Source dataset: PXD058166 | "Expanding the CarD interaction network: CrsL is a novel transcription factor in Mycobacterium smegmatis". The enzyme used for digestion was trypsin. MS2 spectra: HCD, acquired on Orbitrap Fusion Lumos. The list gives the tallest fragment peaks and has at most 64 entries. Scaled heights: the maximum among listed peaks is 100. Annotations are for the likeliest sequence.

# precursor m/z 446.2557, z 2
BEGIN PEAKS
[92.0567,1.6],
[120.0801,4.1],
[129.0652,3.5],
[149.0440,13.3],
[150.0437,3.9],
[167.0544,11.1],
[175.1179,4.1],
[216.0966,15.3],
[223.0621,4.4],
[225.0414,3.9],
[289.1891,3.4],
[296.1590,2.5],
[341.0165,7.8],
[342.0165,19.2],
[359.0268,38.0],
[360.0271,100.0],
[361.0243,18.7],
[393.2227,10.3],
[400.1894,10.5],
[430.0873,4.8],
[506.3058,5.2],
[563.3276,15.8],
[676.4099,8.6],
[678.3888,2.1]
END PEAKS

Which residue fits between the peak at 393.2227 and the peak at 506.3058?
The separation is 113.0831, consistent with leucine or isoleucine (L/I) at residue mass 113.0841.

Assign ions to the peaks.
120.0801 = imm F; 175.1179 = y1; 216.0966 = b2; 393.2227 = y3; 506.3058 = y4; 563.3276 = y5; 676.4099 = y6

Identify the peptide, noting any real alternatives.
1) TNLGIAFR [0.99]

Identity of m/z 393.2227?
At m/z 393.2227: y3, corresponding to the last 3 residues (AFR), charge 1+.

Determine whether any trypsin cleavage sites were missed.
No missed cleavages.

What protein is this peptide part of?
Monooxygenase (MSMEG_1980, A0QTV6), residues 352 to 359.

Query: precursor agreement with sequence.
-0.6 ppm, based on a calculated m/z of 446.2560.